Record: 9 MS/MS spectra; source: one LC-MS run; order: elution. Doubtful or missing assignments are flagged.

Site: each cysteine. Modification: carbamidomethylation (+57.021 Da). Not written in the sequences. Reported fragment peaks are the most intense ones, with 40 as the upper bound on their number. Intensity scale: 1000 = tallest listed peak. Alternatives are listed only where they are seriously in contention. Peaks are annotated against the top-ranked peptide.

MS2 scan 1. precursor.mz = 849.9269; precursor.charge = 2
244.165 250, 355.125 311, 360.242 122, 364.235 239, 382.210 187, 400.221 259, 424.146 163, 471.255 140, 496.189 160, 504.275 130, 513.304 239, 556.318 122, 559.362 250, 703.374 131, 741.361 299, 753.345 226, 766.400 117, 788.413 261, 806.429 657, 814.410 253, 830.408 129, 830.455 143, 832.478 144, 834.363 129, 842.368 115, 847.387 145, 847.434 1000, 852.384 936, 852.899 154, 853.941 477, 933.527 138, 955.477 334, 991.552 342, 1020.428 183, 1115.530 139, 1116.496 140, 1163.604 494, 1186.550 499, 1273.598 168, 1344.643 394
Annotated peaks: 244.165 (y2), 382.210 (b5-H2O), 400.221 (b5), 513.304 (b6), 741.361 (y15-NH3^2), 955.477 (y9), 1115.530 (y10), 1186.550 (y11)
Ranked matches:
1. ISGAALACTGPNNIDPK (prob. 90%)
Molecular formula: C71H119N21O25S | Precursor mass error: -0.8 ppm | Bond coverage: 5 of 16

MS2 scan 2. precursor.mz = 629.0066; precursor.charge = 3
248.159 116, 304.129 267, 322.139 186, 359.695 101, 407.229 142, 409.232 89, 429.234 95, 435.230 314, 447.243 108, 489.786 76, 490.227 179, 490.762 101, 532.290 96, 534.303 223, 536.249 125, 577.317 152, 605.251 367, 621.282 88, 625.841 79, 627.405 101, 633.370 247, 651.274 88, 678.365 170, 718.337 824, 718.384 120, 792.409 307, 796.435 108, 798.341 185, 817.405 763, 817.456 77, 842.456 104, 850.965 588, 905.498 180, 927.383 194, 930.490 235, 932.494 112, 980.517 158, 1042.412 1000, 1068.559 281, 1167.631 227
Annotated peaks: 248.159 (y2), 359.695 (b7^2), 409.232 (b8^2), 490.762 (b9^2), 532.290 (PPSLH internal), 534.303 (PSLHV internal), 577.317 (y5), 633.370 (PSLHVV internal), 678.365 (y6), 718.384 (b7), 792.409 (y7), 817.456 (b8), 842.456 (y15-NH3^2), 850.965 (y15^2), 905.498 (y8), 980.517 (b9), 1068.559 (y9), 1167.631 (y10)
Ranked matches:
1. SPPSLHVVYINTSLETK (prob. 99%)
Molecular formula: C85H137N21O27 | Precursor mass error: -0.7 ppm | Bond coverage: 8 of 16
Further peaks fit a co-eluting peptide: VIDEFDEMTR/2 at m/z 627.79, with 536.249 (y4), 651.274 (y5), 798.341 (y6), 927.383 (y7), 1042.412 (y8)

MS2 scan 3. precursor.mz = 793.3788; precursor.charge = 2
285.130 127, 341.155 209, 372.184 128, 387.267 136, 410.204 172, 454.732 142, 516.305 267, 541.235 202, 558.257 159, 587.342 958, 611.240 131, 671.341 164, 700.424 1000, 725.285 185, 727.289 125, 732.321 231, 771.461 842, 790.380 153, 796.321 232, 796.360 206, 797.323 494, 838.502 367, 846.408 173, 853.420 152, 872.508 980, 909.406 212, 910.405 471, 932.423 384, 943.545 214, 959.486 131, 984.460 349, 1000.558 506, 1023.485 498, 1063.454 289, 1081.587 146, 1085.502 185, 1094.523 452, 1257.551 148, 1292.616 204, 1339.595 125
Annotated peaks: 410.204 (b3), 671.341 (y6-H2O), 932.423 (y9), 1063.454 (y10), 1339.595 (y12)
Ranked matches:
1. FVYLMGADDVNVDK (prob. 90%)
Molecular formula: C71H108N16O23S | Precursor mass error: -4.0 ppm | Bond coverage: 4 of 13

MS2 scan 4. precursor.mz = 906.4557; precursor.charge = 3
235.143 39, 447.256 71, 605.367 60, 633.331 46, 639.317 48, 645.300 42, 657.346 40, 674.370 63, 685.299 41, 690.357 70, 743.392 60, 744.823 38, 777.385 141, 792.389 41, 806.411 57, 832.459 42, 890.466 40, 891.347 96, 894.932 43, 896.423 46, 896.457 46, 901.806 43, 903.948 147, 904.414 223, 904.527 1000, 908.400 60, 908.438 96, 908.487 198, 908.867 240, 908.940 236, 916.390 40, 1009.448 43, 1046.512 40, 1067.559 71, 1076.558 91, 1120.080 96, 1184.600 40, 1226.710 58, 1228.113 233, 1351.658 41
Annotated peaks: 235.143 (a2), 1067.559 (y20-H2O^2), 1076.558 (y20^2), 1120.080 (y21^2), 1184.600 (y22^2), 1228.113 (y23^2)
Ranked matches:
1. YVSESFETNTLHLVGLLSDGGVHSR (prob. 60%)

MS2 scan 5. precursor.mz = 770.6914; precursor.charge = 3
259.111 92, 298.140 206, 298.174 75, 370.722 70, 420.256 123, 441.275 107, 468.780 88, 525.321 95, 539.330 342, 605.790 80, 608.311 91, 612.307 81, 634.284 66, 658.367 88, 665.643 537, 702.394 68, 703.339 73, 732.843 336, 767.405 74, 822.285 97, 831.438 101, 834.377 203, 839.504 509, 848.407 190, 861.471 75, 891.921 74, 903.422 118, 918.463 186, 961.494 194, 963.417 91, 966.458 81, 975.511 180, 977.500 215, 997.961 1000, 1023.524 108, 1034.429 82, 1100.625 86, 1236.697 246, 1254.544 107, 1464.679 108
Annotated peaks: 298.140 (b3-H2O), 298.174 (SLP internal), 665.643 (y18^3), 703.339 (y19^3), 848.407 (y8), 891.921 (y16^2), 961.494 (y9), 997.961 (y18^2)
Ranked matches:
1. DSLPDDESYDLVIGM[+15.9949]HFGVGK (prob. 60%)

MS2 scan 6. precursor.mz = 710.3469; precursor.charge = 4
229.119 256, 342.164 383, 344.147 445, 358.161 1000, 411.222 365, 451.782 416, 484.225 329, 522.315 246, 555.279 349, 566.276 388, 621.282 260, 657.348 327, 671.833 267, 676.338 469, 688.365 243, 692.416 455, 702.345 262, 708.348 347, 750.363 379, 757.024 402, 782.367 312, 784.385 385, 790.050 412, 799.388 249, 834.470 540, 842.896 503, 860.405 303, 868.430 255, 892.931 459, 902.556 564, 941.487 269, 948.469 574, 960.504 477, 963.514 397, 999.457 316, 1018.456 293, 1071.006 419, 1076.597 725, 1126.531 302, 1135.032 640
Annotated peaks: 229.119 (b2), 344.147 (DDL internal), 358.161 (b3), 484.225 (y4), 621.282 (y5), 757.024 (y19^3), 790.050 (y20^3), 948.469 (y16^2), 1126.531 (y19-NH3^2), 1135.032 (y19^2)
Ranked matches:
1. IDELVEEDLVDDLDKVVFMHGHDR (prob. 90%)
Molecular formula: C123H192N32O43S | Precursor mass error: +1.5 ppm | Bond coverage: 7 of 23

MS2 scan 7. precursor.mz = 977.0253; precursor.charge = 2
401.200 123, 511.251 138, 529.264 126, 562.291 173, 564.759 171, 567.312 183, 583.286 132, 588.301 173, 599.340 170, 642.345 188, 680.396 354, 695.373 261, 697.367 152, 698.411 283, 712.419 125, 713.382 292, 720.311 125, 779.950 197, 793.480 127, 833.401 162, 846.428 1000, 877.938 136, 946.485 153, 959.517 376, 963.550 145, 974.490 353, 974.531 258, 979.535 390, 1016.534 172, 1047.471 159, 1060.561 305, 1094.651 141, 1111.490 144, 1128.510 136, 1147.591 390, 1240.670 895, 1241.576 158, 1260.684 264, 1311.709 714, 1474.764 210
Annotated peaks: 511.251 (b5-H2O), 529.264 (b5), 642.345 (b6), 695.373 (b7-H2O), 713.382 (b7), 1240.670 (y10), 1311.709 (y11)
Ranked matches:
1. EQLSAIAPALEQLWQQK (prob. 60%)

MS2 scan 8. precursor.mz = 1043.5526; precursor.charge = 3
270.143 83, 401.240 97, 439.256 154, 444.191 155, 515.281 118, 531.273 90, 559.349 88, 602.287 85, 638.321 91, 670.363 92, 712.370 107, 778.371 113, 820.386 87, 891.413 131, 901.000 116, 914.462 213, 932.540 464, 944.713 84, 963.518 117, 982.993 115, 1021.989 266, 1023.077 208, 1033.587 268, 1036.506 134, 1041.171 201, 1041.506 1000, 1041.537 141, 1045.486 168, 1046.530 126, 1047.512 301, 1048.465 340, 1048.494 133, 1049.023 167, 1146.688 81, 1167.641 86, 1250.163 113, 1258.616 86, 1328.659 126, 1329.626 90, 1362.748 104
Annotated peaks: 439.256 (PEVL internal), 559.349 (y5), 901.000 (y16^2), 914.462 (b10), 932.540 (y8), 1033.587 (y9), 1146.688 (y10), 1250.163 (y23^2), 1328.659 (b14), 1362.748 (y12)
Ranked matches:
1. GELSATAVNAPM[+15.9949]VAPEVLSELTPYIVLAEK (prob. 90%)
Molecular formula: C140H230N32O46S | Precursor mass error: -0.1 ppm | Bond coverage: 8 of 29 | From protein: D-3-phosphoglycerate dehydrogenase 2, chloroplastic (PGDH2, O04130)

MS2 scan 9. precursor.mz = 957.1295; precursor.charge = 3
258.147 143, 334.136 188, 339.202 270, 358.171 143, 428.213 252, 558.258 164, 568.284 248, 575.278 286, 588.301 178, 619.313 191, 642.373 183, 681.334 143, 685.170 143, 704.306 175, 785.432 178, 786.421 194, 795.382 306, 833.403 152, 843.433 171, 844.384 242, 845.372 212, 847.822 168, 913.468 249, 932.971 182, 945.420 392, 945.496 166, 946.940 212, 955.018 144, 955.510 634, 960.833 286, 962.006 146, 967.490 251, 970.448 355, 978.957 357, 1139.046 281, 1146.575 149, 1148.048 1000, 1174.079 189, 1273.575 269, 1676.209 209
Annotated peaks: 339.202 (PLQ internal), 358.171 (b3-H2O), 428.213 (NLEA internal), 558.258 (b5-NH3), 575.278 (b5), 681.334 (y5), 785.432 (b7), 844.384 (y6), 913.468 (b8), 945.420 (y7), 970.448 (y16-NH3^2), 978.957 (y16^2), 1139.046 (y19-H2O^2), 1148.048 (y19^2), 1273.575 (y10)
Ranked matches:
1. DFLQAPLQPLMDNLEAQTYETFER (prob. 90%)
Molecular formula: C128H193N31O42S | Precursor mass error: +0.9 ppm | Bond coverage: 7 of 23

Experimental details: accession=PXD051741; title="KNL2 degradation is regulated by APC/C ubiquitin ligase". The sample was obtained from Arabidopsis thaliana. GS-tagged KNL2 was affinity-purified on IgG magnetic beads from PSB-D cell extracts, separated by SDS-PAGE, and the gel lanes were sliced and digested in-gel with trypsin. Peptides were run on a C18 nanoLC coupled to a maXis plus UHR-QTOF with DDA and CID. Recorded for this sample: extract: IgG bead affinity purification, in-gel tryptic digest. Enzyme: trypsin. The data come from maXis.